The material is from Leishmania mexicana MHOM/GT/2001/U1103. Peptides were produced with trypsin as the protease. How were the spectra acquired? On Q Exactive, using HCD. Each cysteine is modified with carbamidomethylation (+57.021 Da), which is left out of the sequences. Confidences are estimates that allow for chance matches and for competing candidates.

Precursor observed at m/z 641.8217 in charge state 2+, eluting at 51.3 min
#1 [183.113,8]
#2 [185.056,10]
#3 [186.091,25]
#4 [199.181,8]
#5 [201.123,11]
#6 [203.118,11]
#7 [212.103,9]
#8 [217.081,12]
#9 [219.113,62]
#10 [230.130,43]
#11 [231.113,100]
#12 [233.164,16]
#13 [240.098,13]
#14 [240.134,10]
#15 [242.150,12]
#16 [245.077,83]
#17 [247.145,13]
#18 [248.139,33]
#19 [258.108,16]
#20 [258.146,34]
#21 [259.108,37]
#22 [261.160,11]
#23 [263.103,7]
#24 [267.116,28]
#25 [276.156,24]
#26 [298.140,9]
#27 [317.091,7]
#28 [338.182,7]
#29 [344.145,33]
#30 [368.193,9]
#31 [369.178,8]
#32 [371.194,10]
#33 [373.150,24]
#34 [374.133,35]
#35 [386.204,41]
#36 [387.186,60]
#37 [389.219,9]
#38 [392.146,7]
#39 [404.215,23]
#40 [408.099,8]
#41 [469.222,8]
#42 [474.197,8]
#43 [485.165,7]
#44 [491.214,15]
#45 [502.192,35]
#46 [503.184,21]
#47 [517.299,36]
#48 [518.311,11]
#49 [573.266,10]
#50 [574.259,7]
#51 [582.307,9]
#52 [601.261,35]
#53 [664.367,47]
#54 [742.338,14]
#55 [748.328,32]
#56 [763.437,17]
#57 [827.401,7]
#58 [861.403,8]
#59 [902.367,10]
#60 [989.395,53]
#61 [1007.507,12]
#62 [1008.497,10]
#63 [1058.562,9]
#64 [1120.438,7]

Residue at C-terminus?
K (lysine).

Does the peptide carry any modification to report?
None.

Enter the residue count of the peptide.
10 residues long.

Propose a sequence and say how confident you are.
QFDEVFLQEK, 0.99

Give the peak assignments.
internal DE: 245.077
y3-NH3: 387.186
y5: 664.367
y3-H2O: 386.204
b2-NH3: 259.108
y4: 517.299
b4-H2O: 502.192
b5-H2O: 601.261
b3-NH3: 374.133
y2-H2O: 258.146
internal DEV: 344.145
a2: 248.139
b6-H2O: 748.328
y2: 276.156
b3-H2O: 373.150
y3: 404.215
y6: 763.437
internal FL-CO: 233.164
internal QE: 258.108
internal FDEV: 491.214
internal VF: 247.145
internal QE-H2O: 240.098
internal LQ: 242.150
internal DE-CO: 217.081
y8: 1007.507
internal FL: 261.160
internal LQE: 371.194
internal FLQ: 389.219
internal FDE: 392.146
internal FD: 263.103

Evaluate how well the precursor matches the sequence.
The computed m/z is 641.8193; the error is therefore +3.7 ppm.

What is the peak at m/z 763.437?
Assignment for m/z 763.437: y6, i.e. the last 6 residues (VFLQEK), charge 1+.

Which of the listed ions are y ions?
y2, y3, y4, y5, y6 and y8.

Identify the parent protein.
PH domain-containing protein (LMXM_25_2410, E9AXX5), residues 634 to 643.